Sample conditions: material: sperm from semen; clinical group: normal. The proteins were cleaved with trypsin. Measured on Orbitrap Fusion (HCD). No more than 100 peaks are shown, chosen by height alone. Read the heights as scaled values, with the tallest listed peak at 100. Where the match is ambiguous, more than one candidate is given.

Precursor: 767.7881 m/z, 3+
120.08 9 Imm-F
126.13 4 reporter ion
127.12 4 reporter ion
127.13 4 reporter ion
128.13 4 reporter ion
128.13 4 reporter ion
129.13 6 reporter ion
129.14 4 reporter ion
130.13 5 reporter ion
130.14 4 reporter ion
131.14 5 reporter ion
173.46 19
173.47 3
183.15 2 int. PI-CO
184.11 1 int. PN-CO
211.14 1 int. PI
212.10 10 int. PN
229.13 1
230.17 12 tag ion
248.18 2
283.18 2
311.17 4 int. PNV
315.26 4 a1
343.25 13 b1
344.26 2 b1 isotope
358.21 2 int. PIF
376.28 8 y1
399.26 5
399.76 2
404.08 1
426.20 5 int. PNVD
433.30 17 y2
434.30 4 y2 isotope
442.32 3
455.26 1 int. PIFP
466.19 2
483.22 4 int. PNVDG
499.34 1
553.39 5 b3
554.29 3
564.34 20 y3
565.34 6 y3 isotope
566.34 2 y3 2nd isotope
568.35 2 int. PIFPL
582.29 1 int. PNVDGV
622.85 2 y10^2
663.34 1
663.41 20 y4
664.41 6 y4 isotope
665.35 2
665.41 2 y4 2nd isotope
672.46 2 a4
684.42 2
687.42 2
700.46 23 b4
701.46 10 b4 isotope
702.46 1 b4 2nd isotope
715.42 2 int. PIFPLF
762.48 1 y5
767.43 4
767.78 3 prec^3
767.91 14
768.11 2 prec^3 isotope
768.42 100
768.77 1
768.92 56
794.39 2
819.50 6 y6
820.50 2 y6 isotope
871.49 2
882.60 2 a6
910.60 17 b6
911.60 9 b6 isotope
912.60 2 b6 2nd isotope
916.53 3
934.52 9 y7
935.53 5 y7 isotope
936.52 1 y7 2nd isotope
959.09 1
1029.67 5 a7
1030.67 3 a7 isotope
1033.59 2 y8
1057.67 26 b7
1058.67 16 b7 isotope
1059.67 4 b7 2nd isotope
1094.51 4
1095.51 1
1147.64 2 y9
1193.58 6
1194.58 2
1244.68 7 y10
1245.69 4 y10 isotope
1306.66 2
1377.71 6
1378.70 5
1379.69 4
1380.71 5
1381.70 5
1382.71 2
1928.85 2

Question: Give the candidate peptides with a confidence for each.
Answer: [+229.1629]-IPIFPLFPNVDGVVMGK[+229.1629]
Confidence: 0.99
Not ruled out: none

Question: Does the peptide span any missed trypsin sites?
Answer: None were missed.